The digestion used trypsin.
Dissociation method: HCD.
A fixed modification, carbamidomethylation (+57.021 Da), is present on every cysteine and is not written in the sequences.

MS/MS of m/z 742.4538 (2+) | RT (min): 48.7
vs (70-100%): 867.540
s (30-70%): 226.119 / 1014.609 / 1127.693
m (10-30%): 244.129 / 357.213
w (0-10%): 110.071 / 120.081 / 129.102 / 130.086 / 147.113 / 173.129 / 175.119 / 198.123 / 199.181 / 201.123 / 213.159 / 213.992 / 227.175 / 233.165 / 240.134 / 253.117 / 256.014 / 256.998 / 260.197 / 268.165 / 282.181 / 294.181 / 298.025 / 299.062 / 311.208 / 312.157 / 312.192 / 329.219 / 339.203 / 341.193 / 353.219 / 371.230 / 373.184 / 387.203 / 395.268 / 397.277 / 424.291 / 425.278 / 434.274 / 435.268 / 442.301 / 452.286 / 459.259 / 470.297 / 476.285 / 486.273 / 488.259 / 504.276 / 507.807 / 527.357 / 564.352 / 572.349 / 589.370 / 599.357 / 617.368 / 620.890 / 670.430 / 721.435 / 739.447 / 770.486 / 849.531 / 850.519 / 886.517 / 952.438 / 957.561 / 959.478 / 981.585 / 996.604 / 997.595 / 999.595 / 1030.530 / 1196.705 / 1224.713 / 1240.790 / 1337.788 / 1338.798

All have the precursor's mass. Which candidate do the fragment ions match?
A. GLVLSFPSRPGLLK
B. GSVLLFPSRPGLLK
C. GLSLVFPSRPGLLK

The answer is B, GSVLLFPSRPGLLK. b and y ions that find a matching peak: 13 for A, 20 for B and 14 for C.

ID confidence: confident, 99%
Marked peaks: {"y1": 147.113, "y2": 260.197, "y5": 527.357, "y7": 770.486, "y8": 867.540, "y8^2": 434.274, "y9": 1014.609, "y9^2": 507.807, "y10": 1127.693, "y10^2": 564.352, "y11": 1240.790, "y11^2": 620.890, "y12^2": 670.430, "b3": 244.129, "b4": 357.213, "b5": 470.297, "b6": 617.368, "b9": 957.561, "b12": 1224.713, "b13": 1337.788, "y1-18": 129.102, "y1-17": 130.086, "y8-18": 849.531, "y8-17": 850.519, "y9-18": 996.604, "y9-17": 997.595, "b3-18": 226.119, "b4-18": 339.203, "b5-18": 452.286, "b6-18": 599.357, "a4": 329.219, "a5": 442.301, "a6": 589.370, "LL-28 internal": 199.181, "VL internal": 213.159, "LL internal": 227.175, "PGL internal": 268.165, "PSR internal": 341.193, "FPSR internal": 488.259, "imm F": 120.081}